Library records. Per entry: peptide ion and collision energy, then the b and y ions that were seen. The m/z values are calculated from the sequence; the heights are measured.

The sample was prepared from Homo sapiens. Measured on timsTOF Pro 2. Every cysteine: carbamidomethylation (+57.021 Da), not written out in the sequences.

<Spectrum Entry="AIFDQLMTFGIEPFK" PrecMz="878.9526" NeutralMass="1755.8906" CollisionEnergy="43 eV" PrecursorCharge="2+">
<moz>294.181 391.234 447.224 520.277 575.282 633.361 688.366 690.382 819.407 837.451 920.455 938.498 1069.539 1124.545 1182.623 1310.681 1425.708 1572.777 1610.792</moz>
<intensity>56 38 48 60 44 34 34 41 29 48 28 81 100 23 59 10 18 4 17</intensity>
<ion>"y2" "y3" "b4" "y4" "b5" "y5" "b6" "y6" "b7" "y7" "b8" "y8" "y9" "b10" "y10" "y11" "y12" "y13" "b14"</ion>
</Spectrum>

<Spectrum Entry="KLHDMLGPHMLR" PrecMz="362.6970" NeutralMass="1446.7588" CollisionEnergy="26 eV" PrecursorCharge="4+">
<moz>242.186 327.181 419.243 556.302 710.377 823.461</moz>
<intensity>54 59 100 42 39 39</intensity>
<ion>"b2" "y5++" "y3" "y4" "y6" "y7"</ion>
</Spectrum>

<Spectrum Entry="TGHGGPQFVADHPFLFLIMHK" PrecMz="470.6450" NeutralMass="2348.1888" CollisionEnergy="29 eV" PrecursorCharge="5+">
<moz>284.172 296.135 410.178 415.212 528.296 573.331 635.290 641.380 699.374 788.449 1145.654 1204.549</moz>
<intensity>100 36 56 58 47 28 15 49 78 44 51 37</intensity>
<ion>"y2" "b3" "b5" "y3" "y4" "y9++" "b7" "y5" "y11++" "y6" "y9" "b12"</ion>
</Spectrum>